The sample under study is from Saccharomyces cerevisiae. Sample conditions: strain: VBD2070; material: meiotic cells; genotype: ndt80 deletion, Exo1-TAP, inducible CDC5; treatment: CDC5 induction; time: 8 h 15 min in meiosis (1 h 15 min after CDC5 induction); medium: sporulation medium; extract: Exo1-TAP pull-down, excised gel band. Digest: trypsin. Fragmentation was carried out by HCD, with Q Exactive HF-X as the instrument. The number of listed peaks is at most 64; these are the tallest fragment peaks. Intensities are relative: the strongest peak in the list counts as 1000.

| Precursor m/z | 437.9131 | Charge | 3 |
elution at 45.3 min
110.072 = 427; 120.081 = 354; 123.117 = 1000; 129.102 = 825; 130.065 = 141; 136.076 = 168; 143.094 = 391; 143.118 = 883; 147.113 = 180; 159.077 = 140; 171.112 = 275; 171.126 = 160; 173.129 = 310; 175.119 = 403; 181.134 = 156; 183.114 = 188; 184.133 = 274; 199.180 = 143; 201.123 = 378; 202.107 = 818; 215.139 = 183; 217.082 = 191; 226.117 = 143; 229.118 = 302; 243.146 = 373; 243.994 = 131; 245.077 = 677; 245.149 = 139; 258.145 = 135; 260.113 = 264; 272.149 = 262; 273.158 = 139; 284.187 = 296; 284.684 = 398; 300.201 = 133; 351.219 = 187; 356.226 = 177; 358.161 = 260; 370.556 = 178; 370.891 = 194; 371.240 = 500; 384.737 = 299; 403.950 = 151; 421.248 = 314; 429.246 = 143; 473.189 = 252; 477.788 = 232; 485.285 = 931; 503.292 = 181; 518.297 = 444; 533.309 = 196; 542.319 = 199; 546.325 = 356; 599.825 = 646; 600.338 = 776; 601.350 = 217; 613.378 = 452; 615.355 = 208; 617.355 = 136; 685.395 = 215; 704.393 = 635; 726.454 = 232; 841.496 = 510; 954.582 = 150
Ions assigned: 175.119: y1 +R, 371.240: y3 +PV, 485.285: y4 +N, 243.146: y4++, 613.378: y5 +K, 726.454: y6 +L, 841.496: y7 +D, 421.248: y7++, 954.582: y8 +I, 477.788: y8++, 542.319: y9++ +E, 599.825: y10++ +D, 229.118: b2 +ID, 358.161: b3 +E, 533.309: y9-H2O++, 201.123: a2, 473.189: internal DEID
Candidate peptides:
1. IDEIDLKNPVR (very high, 99%)
Modified residues: none; Bond coverage: 9 of 10; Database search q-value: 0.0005; From protein: Pre-mRNA-splicing factor 6 (PRP6, P19735); Protein's organism: Saccharomyces cerevisiae; Precursor neutral mass: 1310.717 Da; Order not shown by the fragments: P9-V10